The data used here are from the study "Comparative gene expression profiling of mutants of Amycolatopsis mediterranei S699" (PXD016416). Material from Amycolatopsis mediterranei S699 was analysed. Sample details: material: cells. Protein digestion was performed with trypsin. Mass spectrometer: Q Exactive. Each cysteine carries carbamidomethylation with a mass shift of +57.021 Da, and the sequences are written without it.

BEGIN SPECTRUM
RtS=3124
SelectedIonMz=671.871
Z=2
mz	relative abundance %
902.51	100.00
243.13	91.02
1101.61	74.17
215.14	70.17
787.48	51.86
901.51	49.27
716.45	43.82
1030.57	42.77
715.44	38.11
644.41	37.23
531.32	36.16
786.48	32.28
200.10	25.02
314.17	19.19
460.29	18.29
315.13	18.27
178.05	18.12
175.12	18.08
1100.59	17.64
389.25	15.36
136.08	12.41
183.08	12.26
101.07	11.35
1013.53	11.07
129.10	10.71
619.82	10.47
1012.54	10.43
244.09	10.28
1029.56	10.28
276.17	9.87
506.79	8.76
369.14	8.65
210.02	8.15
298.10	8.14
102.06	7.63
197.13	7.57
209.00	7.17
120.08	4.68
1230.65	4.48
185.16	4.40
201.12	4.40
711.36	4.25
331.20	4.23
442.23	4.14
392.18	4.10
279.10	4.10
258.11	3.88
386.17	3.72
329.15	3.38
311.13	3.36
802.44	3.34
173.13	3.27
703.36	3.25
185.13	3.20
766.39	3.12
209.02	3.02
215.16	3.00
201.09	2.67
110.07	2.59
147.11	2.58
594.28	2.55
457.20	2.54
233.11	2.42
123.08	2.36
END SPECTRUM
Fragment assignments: 175.12 (y1 +R), 276.17 (y2 +T), 389.25 (y3 +L), 460.29 (y4 +A), 531.32 (y5 +A), 644.41 (y6 +L), 715.44 (y7 +A), 786.48 (y8 +A), 901.51 (y9 +D), 1029.56 (y10 +Q), 1100.59 (y11 +A), 243.13 (b2 +LE), 314.17 (b3 +A), 442.23 (b4 +Q), 1012.54 (y10-NH3), 215.14 (a2), 183.08 (EA-H2O internal), 185.13 (AL internal), 200.10 (AQ internal), 201.09 (EA internal), 244.09 (QD internal), 258.11 (DAA internal), 311.13 (EAQ-H2O internal), 315.13 (AQD internal), 329.15 (EAQ internal), 386.17 (AQDA internal), 101.07 (immonium Q), 102.06 (immonium E)
Proposed sequence: LEAQDAALAALTR [99%]
Modifications: none
Chemical formula: C57H99N17O20
Theoretical neutral mass: 1341.7252 Da
Share of listed intensity explained: 54%
From protein: PA containing protein (RAM_04395, A0A9R0U696)
Protein positions: 80-92
Precursor neutral mass: 1341.727 Da
Residues whose order the peaks leave open: L1-E2